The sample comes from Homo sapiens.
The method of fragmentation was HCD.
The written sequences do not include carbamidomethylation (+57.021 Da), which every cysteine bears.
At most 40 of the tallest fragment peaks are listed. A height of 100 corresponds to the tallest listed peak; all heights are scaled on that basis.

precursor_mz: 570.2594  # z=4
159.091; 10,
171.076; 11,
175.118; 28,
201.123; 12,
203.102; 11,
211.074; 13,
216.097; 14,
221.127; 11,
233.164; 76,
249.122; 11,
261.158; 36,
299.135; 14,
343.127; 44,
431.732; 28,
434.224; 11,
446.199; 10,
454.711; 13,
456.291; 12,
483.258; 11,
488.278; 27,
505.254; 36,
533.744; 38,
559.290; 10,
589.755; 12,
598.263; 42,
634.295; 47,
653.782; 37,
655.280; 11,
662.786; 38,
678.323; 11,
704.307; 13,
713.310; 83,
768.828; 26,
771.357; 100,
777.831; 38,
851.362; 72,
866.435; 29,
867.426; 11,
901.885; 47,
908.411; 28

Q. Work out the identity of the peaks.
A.
  175.12 y1
  505.25 y4
  634.30 y5
  771.36 y6
  908.41 y7
  454.71 y7^2
  533.74 y9^2
  598.26 y10^2
  662.79 y11^2
  713.31 y12^2
  777.83 y13^2
  851.36 y14^2
  901.89 y15^2
  261.16 b2
  446.20 y7-NH3^2
  589.76 y10-NH3^2
  653.78 y11-H2O^2
  704.31 y12-H2O^2
  768.83 y13-H2O^2
  559.29 b5-H2O
  233.16 a2
  203.10 internal TT
  216.10 internal NT
  221.13 internal TF-CO
  249.12 internal TF

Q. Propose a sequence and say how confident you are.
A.
  LFNTTFETEEASHHEACVR: 0.99

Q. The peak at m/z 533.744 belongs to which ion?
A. m/z 533.744 is identified as y9^2, representing the last 9 residues (ASHHEACVR), charge 2+.

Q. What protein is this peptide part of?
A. Septin-8 (SEPTIN8, Q92599), residues 64 to 82.

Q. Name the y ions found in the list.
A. y1, y4, y5, y6, y7, y9, y10, y11, y12, y13, y14 and y15.